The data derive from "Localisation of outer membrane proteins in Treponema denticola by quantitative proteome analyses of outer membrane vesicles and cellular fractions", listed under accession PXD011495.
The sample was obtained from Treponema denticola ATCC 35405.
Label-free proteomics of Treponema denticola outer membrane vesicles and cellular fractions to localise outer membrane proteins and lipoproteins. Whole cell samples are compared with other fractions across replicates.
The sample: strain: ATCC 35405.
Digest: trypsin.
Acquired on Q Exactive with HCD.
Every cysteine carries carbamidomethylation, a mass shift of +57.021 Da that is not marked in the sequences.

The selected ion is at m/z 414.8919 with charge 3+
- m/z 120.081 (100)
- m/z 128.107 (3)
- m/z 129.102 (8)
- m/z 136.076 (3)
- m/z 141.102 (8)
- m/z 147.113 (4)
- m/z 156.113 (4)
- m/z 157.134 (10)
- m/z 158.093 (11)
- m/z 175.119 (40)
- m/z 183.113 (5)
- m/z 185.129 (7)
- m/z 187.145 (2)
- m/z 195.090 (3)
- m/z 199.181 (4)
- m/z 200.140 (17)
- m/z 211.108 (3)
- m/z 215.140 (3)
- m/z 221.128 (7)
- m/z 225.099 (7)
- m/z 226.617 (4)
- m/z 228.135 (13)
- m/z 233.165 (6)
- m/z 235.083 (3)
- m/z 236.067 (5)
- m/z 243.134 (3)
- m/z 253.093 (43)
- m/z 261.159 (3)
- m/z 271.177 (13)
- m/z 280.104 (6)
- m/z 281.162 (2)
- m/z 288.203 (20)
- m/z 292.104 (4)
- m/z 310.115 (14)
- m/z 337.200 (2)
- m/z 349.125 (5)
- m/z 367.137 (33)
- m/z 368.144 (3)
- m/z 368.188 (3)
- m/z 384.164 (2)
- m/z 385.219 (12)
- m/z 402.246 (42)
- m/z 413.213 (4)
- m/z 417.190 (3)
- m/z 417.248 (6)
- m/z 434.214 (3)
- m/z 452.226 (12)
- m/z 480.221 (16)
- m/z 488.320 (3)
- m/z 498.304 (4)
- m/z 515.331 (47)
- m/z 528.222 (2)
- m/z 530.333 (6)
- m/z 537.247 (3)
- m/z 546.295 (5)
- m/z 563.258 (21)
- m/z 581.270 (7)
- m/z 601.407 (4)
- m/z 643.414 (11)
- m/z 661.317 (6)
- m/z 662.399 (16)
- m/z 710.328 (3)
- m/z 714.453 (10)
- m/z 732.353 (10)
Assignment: DHGGITFLNLR
How sure: 99%
Also possible: none in contention
Molecular formula: C55H87N17O16; Backbone bonds with an ion: 9 of 10; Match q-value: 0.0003; Protein: Aspartate--tRNA(Asp/Asn) ligase (aspS, Q73MC2); Protein positions: 33-43; Neutral mass: 1241.654 Da; Order not fixed by the main ion series: D1-H2
Peak identities: 120.081 imm. F; 515.331 y4; 253.093 b2; 402.246 y3; 175.119 y1; 367.137 b4; 563.258 b6-H2O; 288.203 y2; 200.140 int. LN-CO; 662.399 y5; 480.221 b5; 310.115 b3; 228.135 int. LN; 271.177 y2-NH3; 452.226 a5; 385.219 y3-NH3; 158.093 y1-NH3; 581.270 b6; 225.099 a2; 233.165 int. FL-CO; 349.125 b4-H2O; 292.104 b3-H2O; 498.304 y4-NH3; 235.083 b2-H2O; 195.090 int. HG; 710.328 b7-H2O; 261.159 int. FL; 215.140 int. IT; 187.145 int. IT-CO